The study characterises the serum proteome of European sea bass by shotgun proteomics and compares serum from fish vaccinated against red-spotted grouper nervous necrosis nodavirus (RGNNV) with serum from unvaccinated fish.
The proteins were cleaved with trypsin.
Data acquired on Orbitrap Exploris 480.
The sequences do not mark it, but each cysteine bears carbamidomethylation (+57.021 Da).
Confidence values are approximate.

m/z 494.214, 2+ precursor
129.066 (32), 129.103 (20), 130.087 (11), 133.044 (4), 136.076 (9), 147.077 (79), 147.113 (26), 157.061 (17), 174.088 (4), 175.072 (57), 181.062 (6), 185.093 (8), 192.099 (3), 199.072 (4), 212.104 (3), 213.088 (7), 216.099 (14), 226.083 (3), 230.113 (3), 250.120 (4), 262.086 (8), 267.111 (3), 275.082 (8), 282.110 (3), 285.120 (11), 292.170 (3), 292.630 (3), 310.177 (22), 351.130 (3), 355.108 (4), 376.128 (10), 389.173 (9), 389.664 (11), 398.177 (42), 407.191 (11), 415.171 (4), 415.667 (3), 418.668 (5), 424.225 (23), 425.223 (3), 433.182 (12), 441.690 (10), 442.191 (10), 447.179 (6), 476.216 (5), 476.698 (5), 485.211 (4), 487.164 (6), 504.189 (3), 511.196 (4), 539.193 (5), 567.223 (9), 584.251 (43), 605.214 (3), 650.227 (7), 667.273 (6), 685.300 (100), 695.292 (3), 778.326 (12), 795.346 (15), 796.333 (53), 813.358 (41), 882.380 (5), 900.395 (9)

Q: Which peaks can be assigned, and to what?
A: [(129.103, "y1-18"), (130.087, "y1-17"), (133.044, "imm C(cam)"), (136.076, "imm Y"), (147.077, "a2"), (147.113, "y1"), (157.061, "b2-18"), (175.072, "b2"), (212.104, "int(QT-18)"), (216.099, "int(SQ)"), (230.113, "int(QT)"), (262.086, "int(TC)"), (275.082, "int(CN)"), (285.120, "b3-18"), (292.630, "y4(2+)"), (310.177, "y2"), (376.128, "int(TCN)"), (398.177, "y6-18(2+)"), (407.191, "y3-17"), (441.690, "y7-18(2+)"), (442.191, "y7-18(2+) iso1"), (485.211, "prec-18(2+)"), (504.189, "int(QTCN)"), (539.193, "int(TCNY)"), (567.223, "y4-17"), (584.251, "y4"), (685.300, "y5"), (795.346, "y6-18"), (796.333, "y6-17"), (813.358, "y6"), (882.380, "y7-18"), (900.395, "y7")]

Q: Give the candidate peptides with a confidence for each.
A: SSQTCNYK - very strong, 99%

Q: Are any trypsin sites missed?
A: There are none.

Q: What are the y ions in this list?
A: y1, y2, y4, y5, y6 and y7.

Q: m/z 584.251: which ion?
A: The peak at m/z 584.251 belongs to y4, i.e. the last 4 residues (CNYK), charge 1+.

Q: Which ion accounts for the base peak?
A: Assignment for m/z 685.300: y5, i.e. the last 5 residues (TCNYK), charge 1+.